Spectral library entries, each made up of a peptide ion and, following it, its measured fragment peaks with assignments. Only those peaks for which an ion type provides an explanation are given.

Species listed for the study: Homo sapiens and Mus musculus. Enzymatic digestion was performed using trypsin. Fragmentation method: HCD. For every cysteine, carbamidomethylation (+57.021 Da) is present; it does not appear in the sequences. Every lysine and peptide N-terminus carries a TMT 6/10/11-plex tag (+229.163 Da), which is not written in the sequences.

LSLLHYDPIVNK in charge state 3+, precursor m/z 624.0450
110.071=61 [imm(H)]
136.075=7 [imm(Y)]
183.148=14 [internal PI-28]
211.143=11 [internal PI]
230.169=35 [tag ion]
315.257=6 [a1]
343.254=10 [b1]
376.274=24 [y1]
397.260=35 [b5^2]
416.156=7 [internal HYD]
430.287=12 [b2]
478.793=5 [b6^2]
490.319=44 [y2]
515.375=7 [a3]
525.358=5 [b3-18]
536.305=58 [b7^2]
543.370=43 [b3]
584.831=6 [b8^2]
589.387=49 [y3]
628.461=8 [a4]
656.454=100 [b4]
702.468=10 [y4]
793.512=11 [b5]
799.523=61 [y5]
914.547=12 [y6]
1071.605=11 [b7]
1077.610=5 [y7]
Match confidence: 0.99

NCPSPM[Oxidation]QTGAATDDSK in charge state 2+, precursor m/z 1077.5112
230.169=88 [tag ion]
316.219=12 [a1]
344.212=43 [b1]
376.275=25 [y1]
463.307=100 [y2]
476.251=35 [a2]
504.243=56 [b2]
578.336=40 [y3]
601.302=9 [b3]
660.329=24 [a4]
688.324=32 [b4]
794.399=16 [y5]
865.438=20 [y6]
868.419=11 [b6-64]
993.497=26 [y8]
996.475=22 [b7-64]
1045.510=100 [parent-64^2]
1402.698=29 [y12-64]
1586.787=27 [y14-64]
Match confidence: 0.99